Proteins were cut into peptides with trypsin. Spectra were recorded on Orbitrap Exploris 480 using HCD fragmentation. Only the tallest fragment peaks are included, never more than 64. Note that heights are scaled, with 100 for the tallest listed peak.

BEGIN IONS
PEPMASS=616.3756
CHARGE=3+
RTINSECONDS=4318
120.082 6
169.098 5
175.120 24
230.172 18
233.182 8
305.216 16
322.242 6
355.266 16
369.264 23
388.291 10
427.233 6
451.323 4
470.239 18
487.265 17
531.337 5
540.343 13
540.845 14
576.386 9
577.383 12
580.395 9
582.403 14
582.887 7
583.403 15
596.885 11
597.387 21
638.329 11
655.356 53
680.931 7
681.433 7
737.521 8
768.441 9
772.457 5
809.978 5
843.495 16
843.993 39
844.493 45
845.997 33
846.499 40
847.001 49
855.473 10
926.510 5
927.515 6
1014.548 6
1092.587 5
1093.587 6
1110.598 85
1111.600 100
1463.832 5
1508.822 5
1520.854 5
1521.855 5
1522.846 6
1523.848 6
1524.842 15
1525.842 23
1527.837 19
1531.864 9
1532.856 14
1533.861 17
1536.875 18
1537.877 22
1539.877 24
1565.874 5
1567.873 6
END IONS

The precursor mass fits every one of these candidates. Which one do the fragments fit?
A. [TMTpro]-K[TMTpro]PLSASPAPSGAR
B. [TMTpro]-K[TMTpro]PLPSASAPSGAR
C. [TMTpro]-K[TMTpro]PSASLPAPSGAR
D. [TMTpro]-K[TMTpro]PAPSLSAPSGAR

Best fit: C

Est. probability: 99%
Fragment annotation:
y(1): 175.120
y(5): 487.265
y(7): 655.356
y(8): 768.441
y(9): 855.473
y(10): 926.510
y(12): 1110.598
b(1): 737.521
b(1) 2+: 369.264
b(5) 2+: 540.343
b(6) 2+: 596.885
b(8) 2+: 680.931
y(5)-NH3: 470.239
y(7)-NH3: 638.329
y(12)-H2O: 1092.587
b(5)-H2O 2+: 531.337
whole tag: 305.216
b(5) 2+ isotope: 540.845
b(8) 2+ isotope: 681.433
y(12)-H2O isotope: 1093.587
y(12) isotope: 1111.600